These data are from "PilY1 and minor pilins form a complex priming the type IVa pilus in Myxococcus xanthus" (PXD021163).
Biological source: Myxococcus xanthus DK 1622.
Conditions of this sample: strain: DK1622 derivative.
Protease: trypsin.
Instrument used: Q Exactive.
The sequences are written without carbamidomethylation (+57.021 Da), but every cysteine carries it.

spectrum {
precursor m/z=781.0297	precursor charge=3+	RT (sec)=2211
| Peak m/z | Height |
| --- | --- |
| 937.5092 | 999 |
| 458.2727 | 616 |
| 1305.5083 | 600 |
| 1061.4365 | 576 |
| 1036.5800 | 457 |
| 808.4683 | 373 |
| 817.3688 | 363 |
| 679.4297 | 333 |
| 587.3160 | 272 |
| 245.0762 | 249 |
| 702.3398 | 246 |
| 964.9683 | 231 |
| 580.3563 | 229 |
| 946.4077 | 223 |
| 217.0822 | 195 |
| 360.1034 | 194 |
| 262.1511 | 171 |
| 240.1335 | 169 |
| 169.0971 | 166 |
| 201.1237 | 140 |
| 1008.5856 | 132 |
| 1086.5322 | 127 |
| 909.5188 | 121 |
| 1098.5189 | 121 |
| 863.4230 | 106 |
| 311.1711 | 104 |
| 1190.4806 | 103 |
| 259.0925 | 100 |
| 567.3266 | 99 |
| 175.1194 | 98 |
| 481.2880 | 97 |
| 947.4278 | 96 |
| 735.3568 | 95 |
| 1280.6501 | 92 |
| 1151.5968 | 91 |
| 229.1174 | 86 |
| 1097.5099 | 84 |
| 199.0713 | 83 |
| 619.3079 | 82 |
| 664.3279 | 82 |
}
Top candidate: RPQVVVEEVDEDEDDEPVSR, high
Modified residues: none; Precursor mass error: -1.9 ppm; Matched intensity: 81%; Bonds covered: 15 of 19; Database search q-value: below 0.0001; Protein: Tetratricopeptide repeat protein (MXAN_5319, Q1D1K3); Precursor neutral mass: 2340.067 Da; Stretches of unproven order: R1-V4, P17-V18
Assigned peaks:
175.1194	y1
262.1511	y2
458.2727	y4
587.3160	y5
702.3398	y6
817.3688	y7
946.4077	y8
1061.4365	y9
1190.4806	y10
1305.5083	y11
481.2880	b4
580.3563	b5
679.4297	b6
808.4683	b7
937.5092	b8
1036.5800	b9
1151.5968	b10
1280.6501	b11
909.5188	a8
1008.5856	a9
201.1237	internal VE-CO
217.0822	internal DE-CO
229.1174	internal VE
245.0762	internal DE
259.0925	internal EE
360.1034	internal DED